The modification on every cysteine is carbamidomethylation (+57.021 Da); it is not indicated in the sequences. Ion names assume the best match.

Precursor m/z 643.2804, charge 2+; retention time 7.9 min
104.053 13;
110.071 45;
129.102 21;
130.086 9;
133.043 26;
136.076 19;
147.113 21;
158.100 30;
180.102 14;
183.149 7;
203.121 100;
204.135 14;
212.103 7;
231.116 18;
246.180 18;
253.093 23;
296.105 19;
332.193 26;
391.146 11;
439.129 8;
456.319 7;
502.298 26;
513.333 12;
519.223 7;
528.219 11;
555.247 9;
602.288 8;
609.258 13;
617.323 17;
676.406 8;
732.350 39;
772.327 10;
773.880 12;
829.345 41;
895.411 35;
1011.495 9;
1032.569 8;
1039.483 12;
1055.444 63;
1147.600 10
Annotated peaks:
y1 +K	147.113
y2 +G	204.135
y4 +GA	332.193
y6 +GL	502.298
y7 +D	617.323
y8 +D	732.350
y9 +Y	895.411
y10 +C	1055.444
y10^2	528.219
b2 +MV	231.116
b3 +C	391.146
y1-H2O	129.102
y1-NH3	130.086
y10-H2O^2	519.223
a2	203.121
internal CYD	439.129
immonium M	104.053
immonium C(cam)	133.043
immonium Y	136.076
Best hit: MVCYDDGLGAGK
Conf.: confident
Mods: only the fixed ones; Formula: C53H84N14O19S2; Calculated monoisotopic mass: 1284.5479 Da; Precursor error: -1.3 ppm; Share of listed intensity explained: 60%; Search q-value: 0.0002; Residues whose order the peaks leave open: M1-V2, G7-L8, G9-A10
Further peaks fit a co-eluting peptide: HDENLYGPIVK, 2+, precursor 642.83. Ions: y2 246.180, b2 253.093, y4 456.319, b5 609.258, y6 676.406, b6 772.327, b7 829.345, y9 1032.569, b9 1039.483, y10 1147.600

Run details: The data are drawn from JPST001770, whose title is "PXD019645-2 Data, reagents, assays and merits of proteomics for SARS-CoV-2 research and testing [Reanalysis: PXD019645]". enzyme=trypsin. Mass spectrometer: Orbitrap Fusion Lumos.